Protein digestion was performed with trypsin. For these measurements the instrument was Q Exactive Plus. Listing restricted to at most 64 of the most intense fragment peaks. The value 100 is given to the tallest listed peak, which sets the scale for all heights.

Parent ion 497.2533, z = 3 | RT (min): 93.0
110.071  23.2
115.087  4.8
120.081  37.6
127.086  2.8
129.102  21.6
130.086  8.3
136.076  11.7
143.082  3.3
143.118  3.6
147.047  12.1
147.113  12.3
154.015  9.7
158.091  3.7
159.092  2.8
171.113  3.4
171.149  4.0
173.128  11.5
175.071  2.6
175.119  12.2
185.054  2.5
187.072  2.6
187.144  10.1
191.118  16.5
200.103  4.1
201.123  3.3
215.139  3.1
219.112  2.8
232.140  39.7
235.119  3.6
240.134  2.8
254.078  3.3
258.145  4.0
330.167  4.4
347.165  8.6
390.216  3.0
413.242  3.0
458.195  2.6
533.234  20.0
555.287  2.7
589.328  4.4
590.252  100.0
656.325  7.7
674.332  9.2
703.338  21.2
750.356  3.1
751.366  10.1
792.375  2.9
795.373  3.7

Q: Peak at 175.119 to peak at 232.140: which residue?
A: The gap is 57.021, which matches glycine (G), residue mass 57.021.

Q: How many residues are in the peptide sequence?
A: The peptide has 15 residues.

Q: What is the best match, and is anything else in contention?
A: ITDVTSGLLGGEDGR (prob. 0.99)

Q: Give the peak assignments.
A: {"internal GL-CO": 143.12, "y1-NH3": 158.09, "internal GL": 171.11, "internal VT-CO": 173.13, "y1": 175.12, "internal GE": 187.07, "a2": 187.14, "internal VT": 201.12, "b2": 215.14, "y2": 232.14, "internal SGL-H2O": 240.13, "internal SGL": 258.15, "b3": 330.17, "y3": 347.17, "y4-H2O": 458.20, "y5": 533.23, "y6": 590.25, "b7-H2O": 656.33, "b7": 674.33, "y7": 703.34}

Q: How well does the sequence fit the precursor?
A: Theory gives m/z 497.2546; the error is then -2.6 ppm.

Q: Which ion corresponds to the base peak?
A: The ion y6 gives the peak at m/z 590.252; it corresponds to the last 6 residues (GGEDGR), charge 1+.

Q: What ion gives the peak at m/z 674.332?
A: The m/z 674.332 peak is b7, meaning the first 7 residues (ITDVTSG), charge 1+.

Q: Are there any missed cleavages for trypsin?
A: No, none.